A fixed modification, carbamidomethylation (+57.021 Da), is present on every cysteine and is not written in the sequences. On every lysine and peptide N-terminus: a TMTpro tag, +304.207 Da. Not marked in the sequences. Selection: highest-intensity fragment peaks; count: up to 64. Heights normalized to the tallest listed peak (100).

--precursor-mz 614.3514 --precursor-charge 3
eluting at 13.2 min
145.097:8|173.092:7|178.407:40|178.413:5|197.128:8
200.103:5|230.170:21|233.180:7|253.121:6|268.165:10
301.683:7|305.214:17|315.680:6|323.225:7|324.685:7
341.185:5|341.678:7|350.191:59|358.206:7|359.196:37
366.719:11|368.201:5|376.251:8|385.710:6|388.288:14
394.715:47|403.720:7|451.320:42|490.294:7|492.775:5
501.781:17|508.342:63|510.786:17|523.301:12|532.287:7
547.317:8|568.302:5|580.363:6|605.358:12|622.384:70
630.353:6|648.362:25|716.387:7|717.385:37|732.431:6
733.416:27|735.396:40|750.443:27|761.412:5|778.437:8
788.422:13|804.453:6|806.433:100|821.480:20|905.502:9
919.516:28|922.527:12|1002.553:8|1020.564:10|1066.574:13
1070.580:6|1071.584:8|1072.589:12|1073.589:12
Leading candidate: ANGTSALTAQNGK (firm)
PTMs: only the fixed ones; Formula: C65[13C]14H135N19[15N]4O26; Monoisotopic mass: 1840.0300 Da; Explained intensity: 59%; Source protein: Nucleolar and coiled-body phosphoprotein 1 (NOLC1, Q14978); Protein positions: 546-558; Protein's organism: Homo sapiens; Neutral mass: 1840.032 Da; Order taken from the database: none
Labelled peaks: 451.320 is y1 | 508.342 is y2 | 622.384 is y3 | 750.443 is y4 | 821.480 is y5 | 922.527 is y6 | 376.251 is b1 | 490.294 is b2 | 547.317 is b3 | 648.362 is b4 | 735.396 is b5 | 806.433 is b6 | 919.516 is b7 | 1020.564 is b8 | 605.358 is y3-NH3 | 732.431 is y4-H2O | 733.416 is y4-NH3 | 804.453 is y5-NH3 | 905.502 is y6-NH3 | 630.353 is b4-H2O | 717.385 is b5-H2O | 788.422 is b6-H2O | 1002.553 is b8-H2O | 1073.589 is b9-H2O | 778.437 is a6 | 145.097 is internal TA-CO | 173.092 is internal TA | 200.103 is internal AQ | 305.214 is intact tag

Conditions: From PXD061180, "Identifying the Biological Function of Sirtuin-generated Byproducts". Origin (species): Homo sapiens. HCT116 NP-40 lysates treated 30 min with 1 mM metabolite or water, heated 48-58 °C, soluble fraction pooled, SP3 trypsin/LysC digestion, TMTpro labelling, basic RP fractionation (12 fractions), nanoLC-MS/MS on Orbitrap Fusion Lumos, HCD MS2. The peptides come from proteins digested with trypsin. The fragmentation method was HCD, and the measurements were made on Orbitrap Fusion Lumos.